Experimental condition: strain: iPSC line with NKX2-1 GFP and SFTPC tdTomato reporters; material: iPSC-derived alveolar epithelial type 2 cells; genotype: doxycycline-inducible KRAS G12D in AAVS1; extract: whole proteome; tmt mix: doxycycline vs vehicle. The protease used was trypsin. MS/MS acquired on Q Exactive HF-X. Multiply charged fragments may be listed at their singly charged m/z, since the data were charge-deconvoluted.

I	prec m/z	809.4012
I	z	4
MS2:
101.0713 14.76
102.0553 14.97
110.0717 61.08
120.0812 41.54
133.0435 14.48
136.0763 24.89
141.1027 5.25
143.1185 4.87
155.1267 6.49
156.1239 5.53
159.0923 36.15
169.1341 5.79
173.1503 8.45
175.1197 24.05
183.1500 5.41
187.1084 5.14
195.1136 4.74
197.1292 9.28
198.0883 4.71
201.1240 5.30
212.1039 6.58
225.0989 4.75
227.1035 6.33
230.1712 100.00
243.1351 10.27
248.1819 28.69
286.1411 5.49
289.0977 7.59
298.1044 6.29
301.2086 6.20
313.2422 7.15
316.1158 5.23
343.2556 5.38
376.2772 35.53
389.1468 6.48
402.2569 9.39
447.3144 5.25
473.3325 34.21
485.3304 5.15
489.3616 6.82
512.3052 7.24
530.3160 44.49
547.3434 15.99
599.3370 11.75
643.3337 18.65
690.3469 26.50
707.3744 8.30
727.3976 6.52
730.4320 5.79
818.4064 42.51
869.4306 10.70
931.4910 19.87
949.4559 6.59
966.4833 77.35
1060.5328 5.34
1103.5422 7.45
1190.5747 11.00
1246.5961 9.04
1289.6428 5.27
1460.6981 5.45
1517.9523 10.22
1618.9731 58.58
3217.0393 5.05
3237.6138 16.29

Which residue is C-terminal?
It is arginine (R).

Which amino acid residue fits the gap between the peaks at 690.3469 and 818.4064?
The gap equals 128.0595 and corresponds to glutamine (Q), which has a residue mass of 128.0586.

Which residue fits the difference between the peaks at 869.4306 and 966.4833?
The gap amounts to 97.0527; the matching residue is proline (P) at residue mass 97.0528.

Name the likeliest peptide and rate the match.
[TMT6plex]-ATQC[Carbamidomethyl]QLEADVLWSDVVSHPPEGPWQR - very strong

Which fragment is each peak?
{"y1": 175.12, "y5": 643.33, "y7": 869.43, "y8": 966.48, "y9": 1103.54, "y10": 1190.57, "y11": 1289.64, "b1": 301.21, "b2": 402.26, "b3": 530.32, "b4": 690.35, "b5": 818.41, "b6": 931.49, "b7": 1060.53, "b9": 1246.60, "y8-NH3": 949.46, "b3-H2O": 512.31, "internal VS": 187.11, "internal PP": 195.11, "internal SH": 225.10, "internal PE": 227.10, "internal LE": 243.14, "internal ADV": 286.14, "internal QC[Carbamidomethyl]": 289.10, "internal EAD-H2O": 298.10, "internal EAD": 316.12, "internal WSD": 389.15, "Q immonium": 101.07, "E immonium": 102.06, "H immonium": 110.07, "C(cam) immonium": 133.04, "W immonium": 159.09, "cleaved tag": 230.17}

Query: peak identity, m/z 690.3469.
m/z 690.3469: b4, the first 4 residues (ATQC), charge 1+.

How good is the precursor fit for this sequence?
Referenced to the computed m/z of 809.4014, the error is -0.3 ppm.

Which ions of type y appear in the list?
y1, y5, y7, y8, y9, y10 and y11.